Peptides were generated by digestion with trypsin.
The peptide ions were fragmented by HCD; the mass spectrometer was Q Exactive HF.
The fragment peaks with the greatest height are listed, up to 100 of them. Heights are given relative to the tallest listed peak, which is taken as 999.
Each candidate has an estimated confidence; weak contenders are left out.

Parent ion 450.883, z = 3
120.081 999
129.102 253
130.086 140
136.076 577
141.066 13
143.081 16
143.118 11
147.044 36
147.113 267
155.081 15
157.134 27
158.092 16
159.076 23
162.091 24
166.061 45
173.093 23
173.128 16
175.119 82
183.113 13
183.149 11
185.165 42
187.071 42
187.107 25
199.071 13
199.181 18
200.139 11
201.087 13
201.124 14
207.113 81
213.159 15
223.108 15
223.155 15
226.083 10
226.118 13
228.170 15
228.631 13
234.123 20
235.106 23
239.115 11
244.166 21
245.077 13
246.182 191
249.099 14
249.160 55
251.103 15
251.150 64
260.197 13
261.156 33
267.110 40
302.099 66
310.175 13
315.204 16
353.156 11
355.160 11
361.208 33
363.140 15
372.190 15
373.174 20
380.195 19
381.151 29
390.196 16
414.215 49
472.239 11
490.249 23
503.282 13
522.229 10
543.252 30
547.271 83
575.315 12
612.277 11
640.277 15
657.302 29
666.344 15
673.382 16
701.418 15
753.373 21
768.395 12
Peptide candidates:
#1 YIHENFGEDVK, probability 99%
Modified residues: none
Elemental formula: C61H87N15O20
Calculated monoisotopic mass: 1349.6252 Da
Matched intensity: 76%
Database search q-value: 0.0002
Observed mass: 1349.627 Da
Matched peaks: 120.081 F immonium | 129.102 y1-H2O | 130.086 y1-NH3 | 136.076 Y immonium | 147.113 y1 | 159.076 int(GE-CO) | 187.071 int(GE) | 223.155 int(IH-CO) | 228.170 y2-H2O | 239.115 int(HE-CO) | 245.077 int(ED) | 246.182 y2 | 249.099 int(HE-H2O) | 249.160 a2 | 251.150 int(IH) | 267.110 int(HE) | 302.099 int(GED) | 361.208 y3 | 363.140 int(HEN-H2O) | 380.195 int(IHE) | 381.151 int(HEN) | 414.215 b3 | 472.239 y4-H2O | 490.249 y4 | 543.252 b4 | 547.271 y5 | 640.277 b5-NH3 | 657.302 b5